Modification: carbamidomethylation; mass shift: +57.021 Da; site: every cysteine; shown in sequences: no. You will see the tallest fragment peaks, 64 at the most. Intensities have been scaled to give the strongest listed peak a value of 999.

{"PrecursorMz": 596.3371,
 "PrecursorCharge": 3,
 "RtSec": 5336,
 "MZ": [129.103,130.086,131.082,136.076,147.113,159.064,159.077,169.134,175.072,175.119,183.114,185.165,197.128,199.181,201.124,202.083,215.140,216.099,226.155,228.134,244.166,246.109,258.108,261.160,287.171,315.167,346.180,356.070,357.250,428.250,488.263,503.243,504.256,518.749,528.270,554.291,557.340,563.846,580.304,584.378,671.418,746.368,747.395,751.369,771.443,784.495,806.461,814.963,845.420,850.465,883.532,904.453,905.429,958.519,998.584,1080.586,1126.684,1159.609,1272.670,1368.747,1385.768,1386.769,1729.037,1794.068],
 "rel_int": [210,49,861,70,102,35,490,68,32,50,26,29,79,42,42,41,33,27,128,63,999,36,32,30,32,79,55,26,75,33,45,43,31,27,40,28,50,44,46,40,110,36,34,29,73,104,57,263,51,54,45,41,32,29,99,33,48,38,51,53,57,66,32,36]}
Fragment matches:
147.11  y1
244.17  y2
357.25  y3
584.38  y5
784.50  y7
998.58  y9
1126.68  y10
563.85  y10++
771.44  y14++
814.96  y15++
159.08  b2
246.11  b3
129.10  y1-H2O
130.09  y1-NH3
226.16  y2-H2O
131.08  a2
175.07  internal SS
183.11  internal LS-H2O
201.12  internal LS
202.08  internal SN
216.10  internal TN
228.13  internal NL
315.17  internal LSN
428.25  internal LSNL
Peptide call: SASSTNLKDVLSNLIPK [very high]
Modifications: none; Elemental formula: C77H135N21O27; Precursor mass error: +3.3 ppm; Intensity explained: 69%; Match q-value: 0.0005; From protein: Citrate synthase, mitochondrial (Cs, Q9CZU6); Organism: Mus musculus; Measured neutral mass: 1785.989 Da; Cleavage: one end was not made by the enzyme; Order not fixed by the main ion series: S1-A2, S4-L7, D9-V10, L11-S12, N13-L14

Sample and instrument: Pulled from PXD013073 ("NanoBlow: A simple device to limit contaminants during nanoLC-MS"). Species of origin: Mus musculus. The sample: material: brain tryptic digest; dose: 100 ng peptide injected. Protease for the digest: trypsin. Spectra were acquired by HCD fragmentation; the instrument was Q Exactive.